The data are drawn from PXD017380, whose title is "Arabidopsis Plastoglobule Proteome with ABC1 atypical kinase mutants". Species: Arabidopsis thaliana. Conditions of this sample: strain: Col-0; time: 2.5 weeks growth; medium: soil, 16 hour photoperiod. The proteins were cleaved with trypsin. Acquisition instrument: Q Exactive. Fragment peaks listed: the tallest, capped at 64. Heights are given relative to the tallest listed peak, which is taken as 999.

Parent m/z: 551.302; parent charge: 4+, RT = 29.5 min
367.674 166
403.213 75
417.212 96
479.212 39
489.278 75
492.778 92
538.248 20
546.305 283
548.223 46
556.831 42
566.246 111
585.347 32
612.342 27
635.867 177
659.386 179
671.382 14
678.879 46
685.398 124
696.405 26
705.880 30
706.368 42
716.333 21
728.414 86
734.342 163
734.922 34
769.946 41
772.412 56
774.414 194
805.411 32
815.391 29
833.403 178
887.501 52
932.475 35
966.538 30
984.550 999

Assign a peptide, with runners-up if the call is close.
FHGHSPAVVTGKPIDLGGSLGR
Posterior probability: 99%

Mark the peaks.
984.550 y(10), 546.305 y(6), 774.414 y(8), 659.386 y(7), 833.403 b(8), 635.867 y(13)++, 367.674 b(7)++, 734.342 b(7), 685.398 y(14)++, 566.246 b(5), 417.212 b(8)++, 492.778 y(10)++, 489.278 y(5), 772.412 b(15)++, 887.501 y(9), 556.831 y(11)++, 706.368 b(14)-NH3++, 479.212 b(4), 932.475 b(9), 734.922 y(15)++, 585.347 y(12)++, 805.411 a(8), 705.880 b(14)-H2O++, 966.538 y(10)-H2O, 815.391 b(8)-H2O, 716.333 b(7)-H2O

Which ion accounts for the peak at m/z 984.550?
You are looking at y(10) at m/z 984.550, which corresponds to the last 10 residues (PIDLGGSLGR), charge 1+.

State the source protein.
Glutamate dehydrogenase 2 (GDH2, Q38946), residues 160 to 181 (not unique: other genes encoding it, 6).